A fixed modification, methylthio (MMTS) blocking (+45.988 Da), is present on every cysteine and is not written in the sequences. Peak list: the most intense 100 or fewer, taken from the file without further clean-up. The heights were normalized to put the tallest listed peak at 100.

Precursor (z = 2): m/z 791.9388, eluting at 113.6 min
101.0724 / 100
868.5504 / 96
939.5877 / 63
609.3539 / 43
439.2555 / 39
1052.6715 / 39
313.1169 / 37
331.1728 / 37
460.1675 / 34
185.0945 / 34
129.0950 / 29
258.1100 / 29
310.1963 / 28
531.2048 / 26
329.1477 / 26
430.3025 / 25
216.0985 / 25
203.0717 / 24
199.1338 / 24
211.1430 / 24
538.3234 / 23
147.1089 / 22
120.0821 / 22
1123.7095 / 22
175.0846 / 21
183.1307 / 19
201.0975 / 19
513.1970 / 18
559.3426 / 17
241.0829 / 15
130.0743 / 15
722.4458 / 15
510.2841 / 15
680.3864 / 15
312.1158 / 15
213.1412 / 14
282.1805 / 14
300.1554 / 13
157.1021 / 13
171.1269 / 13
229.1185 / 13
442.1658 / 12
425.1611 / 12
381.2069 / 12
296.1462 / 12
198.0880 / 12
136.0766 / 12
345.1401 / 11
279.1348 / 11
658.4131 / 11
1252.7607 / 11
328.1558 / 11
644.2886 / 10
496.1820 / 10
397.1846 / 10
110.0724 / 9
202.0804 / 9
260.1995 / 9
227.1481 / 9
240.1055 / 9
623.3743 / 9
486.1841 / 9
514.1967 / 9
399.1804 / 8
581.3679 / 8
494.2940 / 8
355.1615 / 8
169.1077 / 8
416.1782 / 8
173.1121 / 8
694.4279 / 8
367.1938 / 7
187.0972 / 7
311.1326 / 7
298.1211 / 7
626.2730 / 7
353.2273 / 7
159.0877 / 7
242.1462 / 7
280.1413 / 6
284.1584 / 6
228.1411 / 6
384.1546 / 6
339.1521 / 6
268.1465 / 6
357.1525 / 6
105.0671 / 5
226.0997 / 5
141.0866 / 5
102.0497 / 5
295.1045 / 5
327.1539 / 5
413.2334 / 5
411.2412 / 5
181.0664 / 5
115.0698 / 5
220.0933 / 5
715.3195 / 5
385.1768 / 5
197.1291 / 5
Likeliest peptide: DSQEALAPLVEVALK
ID confidence: firm, 99%
Other possibilities: n/a
Molecular formula: C70H119N17O24; Theoretical neutral mass: 1581.8614 Da; Precursor mass error: +1.0 ppm; Cleavages seen: 9 of 14; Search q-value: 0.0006; Neutral mass: 1581.863 Da
Interpreted peaks: imm(Q) at 101.0724; y8 at 868.5504; y9 at 939.5877; internal-PLVE at 439.2555; y10 at 1052.6715; b3-H2O at 313.1169; b4 at 460.1675; b5 at 531.2048; internal-QEA at 329.1477; y4 at 430.3025; internal-PLVEV at 538.3234; y11 at 1123.7095; b5-H2O at 513.1970; y5 at 559.3426; internal-LAP at 282.1805; internal-EVA at 300.1554; internal-SQE at 345.1401; y6 at 658.4131; y12 at 1252.7607; b6 at 644.2886; y2 at 260.1995; b5-H2O isotope at 514.1967; internal-SQEA at 416.1782; internal-QEA-H2O at 311.1326; b6-H2O at 626.2730; b7 at 715.3195

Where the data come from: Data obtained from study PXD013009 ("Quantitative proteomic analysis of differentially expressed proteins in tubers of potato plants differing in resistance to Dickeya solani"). Taxonomy: Solanum tuberosum. Lyophilized tuber tissue solubilized in ammonium bicarbonate/SDS, acetone precipitated, Lys-C and trypsin digested; nanoACQUITY BEH C18 nano-LC (5-35% acetonitrile, 180 min) coupled to Q Exactive, data-dependent MS/MS. Experimental condition: material: tuber tissue. Digest: trypsin. Acquisition instrument: Q Exactive.